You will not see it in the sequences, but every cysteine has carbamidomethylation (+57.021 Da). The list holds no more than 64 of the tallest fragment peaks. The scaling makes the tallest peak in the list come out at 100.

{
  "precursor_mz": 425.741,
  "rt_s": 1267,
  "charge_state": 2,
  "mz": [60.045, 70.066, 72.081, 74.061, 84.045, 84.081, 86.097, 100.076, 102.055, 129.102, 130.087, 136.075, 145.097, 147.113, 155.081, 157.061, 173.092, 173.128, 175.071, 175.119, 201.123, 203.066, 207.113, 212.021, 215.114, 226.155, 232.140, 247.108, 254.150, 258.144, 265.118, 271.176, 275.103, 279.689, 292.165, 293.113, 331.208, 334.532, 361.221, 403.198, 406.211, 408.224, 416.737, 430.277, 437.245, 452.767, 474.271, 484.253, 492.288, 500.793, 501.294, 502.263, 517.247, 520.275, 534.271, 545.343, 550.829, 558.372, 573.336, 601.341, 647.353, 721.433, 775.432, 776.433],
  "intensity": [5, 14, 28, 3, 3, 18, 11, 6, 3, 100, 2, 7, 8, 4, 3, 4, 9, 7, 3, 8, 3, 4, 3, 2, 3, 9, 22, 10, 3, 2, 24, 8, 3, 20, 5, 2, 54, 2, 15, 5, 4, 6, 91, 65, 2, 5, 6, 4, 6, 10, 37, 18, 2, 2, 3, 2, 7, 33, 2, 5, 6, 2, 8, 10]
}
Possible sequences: {"EYKVVGR": "firm, 99%"}
PTMs: none; Elemental formula: C38H63N11O11; Monoisotopic mass: 849.4709 Da; Explained intensity: 56%; Cleavages seen: 6 of 6; Source protein: Large ribosomal subunit protein eL20 (RPL18A, Q02543); Taxon: Homo sapiens; Neutral mass: 849.467 Da; Residues the ladder does not order: none
Peak identities:
Imm-V: 72.08
Imm-E-18: 84.05
Imm-K-17: 84.08
a1: 102.06
Imm-Y: 136.08
y1: 175.12
y2-17: 215.11
y2: 232.14
a2: 265.12
y5-17^2: 271.18
b2-18: 275.10
y5^2: 279.69
internal YK: 292.17
b2: 293.11
y3: 331.21
y6^2: 361.22
b3-18: 403.20
precursor-18^2: 416.74
y4: 430.28
b4-18: 502.26
b4: 520.28
y5: 558.37
y6: 721.43

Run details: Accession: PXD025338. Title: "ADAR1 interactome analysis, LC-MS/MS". Sample origin: Homo sapiens. Sample details: strain: HEK-293T; material: cells. Cleaved with trypsin. Data were collected with HCD fragmentation on Q Exactive.